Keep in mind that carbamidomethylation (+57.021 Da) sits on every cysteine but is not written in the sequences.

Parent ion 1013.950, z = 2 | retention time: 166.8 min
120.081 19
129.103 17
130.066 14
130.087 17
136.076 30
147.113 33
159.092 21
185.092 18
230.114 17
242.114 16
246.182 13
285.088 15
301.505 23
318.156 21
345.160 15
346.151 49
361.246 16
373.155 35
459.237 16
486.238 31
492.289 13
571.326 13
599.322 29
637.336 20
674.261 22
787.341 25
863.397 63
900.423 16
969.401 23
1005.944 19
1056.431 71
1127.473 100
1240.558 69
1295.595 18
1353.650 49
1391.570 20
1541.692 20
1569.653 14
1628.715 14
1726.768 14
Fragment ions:
y1 +K 147.113
y3 +TL 361.246
y4 +M 492.289
y8 969.401
y9 +S 1056.431
y10 +A 1127.473
y11 +L 1240.558
y12 +L 1353.650
y14 +GM 1541.692
y15 +S 1628.715
y16++ +P 863.397
b6 674.261
b7 +L 787.341
b8 +L 900.423
y1-H2O 129.103
y1-NH3 130.087
internal-PS 185.092
internal-PSG 242.114
internal-PSGM 373.155
internal-PSGML 486.238
internal-PSGMLL 599.322
Imm-W 159.092
Shortlist:
* WDPSGMLLASCSDDMTLK | high, 99%
PTMs: only the fixed ones | Elemental formula: C85H135N21O30S3 | Monoisotopic mass: 2025.8846 Da | Share of listed intensity explained: 67%

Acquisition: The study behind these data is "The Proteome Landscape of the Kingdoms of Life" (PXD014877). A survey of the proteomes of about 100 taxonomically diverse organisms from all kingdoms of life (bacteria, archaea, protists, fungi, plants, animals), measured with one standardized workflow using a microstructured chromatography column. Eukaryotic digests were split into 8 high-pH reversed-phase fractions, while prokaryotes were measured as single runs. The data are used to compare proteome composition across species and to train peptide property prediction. Recorded for this sample: organism: Gallus gallus; fraction: high-pH fraction 7. Cleavage enzyme: trypsin. Instrument = Q Exactive; fragmentation = HCD.